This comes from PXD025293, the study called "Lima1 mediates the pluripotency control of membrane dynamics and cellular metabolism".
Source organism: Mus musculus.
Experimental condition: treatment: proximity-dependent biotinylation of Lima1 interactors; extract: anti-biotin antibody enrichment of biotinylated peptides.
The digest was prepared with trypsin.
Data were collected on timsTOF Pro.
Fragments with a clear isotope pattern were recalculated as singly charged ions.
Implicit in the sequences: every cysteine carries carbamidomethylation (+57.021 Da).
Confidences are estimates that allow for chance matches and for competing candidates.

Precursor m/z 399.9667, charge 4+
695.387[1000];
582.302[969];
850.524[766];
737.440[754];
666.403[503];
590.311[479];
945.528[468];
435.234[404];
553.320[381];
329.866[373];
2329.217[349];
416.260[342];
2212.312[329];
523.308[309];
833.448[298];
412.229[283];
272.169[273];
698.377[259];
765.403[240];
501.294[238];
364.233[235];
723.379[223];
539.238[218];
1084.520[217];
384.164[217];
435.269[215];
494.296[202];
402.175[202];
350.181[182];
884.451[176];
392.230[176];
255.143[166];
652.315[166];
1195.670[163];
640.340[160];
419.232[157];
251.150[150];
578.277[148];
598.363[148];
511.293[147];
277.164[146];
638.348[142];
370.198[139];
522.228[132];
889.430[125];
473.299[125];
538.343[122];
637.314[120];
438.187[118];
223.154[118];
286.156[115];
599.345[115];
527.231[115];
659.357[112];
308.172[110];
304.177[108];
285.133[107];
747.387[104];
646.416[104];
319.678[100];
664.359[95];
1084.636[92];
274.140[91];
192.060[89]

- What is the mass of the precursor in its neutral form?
  Computed: 1595.838 Da. Method: (m/z − 1.00728) × 4.

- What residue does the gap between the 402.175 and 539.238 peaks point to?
  Between the peaks lies a gap of 137.063, matching histidine (H), for which the residue mass is 137.059.

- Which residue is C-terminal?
  It is arginine (R).

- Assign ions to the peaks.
  255.14 (y2-NH3), 272.17 (y2), 364.23 (int. HII), 384.16 (b3-H2O), 402.18 (b3), 435.23 (y3), 438.19 (int. YHH), 501.29 (int. HHII), 539.24 (b4), 582.30 (y4), 652.32 (b5), 695.39 (y5), 747.39 (b6-H2O), 765.40 (b6), 884.45 (b7-H2O), 945.53 (y7), 1195.67 (y9)

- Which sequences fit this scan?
  TYHHIIHLFYPR
Reliability: 99%

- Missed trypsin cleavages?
  No site was missed.

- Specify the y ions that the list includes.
  y2, y3, y4, y5, y7 and y9.

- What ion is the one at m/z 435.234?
  The ion observed at m/z 435.234 is y3. It represents the last 3 residues (YPR), charge 1+.

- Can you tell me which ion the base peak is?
  m/z 695.387: y5, the last 5 residues (LFYPR), charge 1+.